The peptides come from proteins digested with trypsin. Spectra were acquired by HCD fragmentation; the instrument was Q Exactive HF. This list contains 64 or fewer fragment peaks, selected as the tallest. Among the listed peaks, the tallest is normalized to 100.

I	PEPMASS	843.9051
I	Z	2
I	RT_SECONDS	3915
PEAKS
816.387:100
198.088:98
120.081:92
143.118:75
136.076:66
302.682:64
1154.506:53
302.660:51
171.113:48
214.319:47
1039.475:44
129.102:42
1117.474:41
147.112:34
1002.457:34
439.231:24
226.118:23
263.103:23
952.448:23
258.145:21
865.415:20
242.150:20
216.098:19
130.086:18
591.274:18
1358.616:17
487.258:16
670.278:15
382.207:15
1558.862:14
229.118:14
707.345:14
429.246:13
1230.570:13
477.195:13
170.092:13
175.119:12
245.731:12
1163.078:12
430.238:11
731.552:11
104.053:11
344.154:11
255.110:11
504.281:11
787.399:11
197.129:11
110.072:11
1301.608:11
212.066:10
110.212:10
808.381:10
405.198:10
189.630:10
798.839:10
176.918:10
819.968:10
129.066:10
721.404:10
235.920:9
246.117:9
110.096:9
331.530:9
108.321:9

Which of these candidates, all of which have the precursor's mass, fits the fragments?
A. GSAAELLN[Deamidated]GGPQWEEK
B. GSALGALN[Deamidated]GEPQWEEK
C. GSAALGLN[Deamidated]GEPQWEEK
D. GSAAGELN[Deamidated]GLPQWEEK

The answer is B.

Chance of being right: 99%
Assigned peaks: 147.112 = y1 | 405.198 = y3 | 591.274 = y4 | 816.387 = y6 | 1002.457 = y8 | 1117.474 = y9 | 1230.570 = y10 | 1301.608 = y11 | 1358.616 = y12 | 216.098 = b3 | 129.102 = y1-H2O | 130.086 = y1-NH3 | 258.145 = y2-H2O | 198.088 = b3-H2O | 439.231 = b6-H2O | 242.150 = int. ALG | 670.278 = int. PQWEE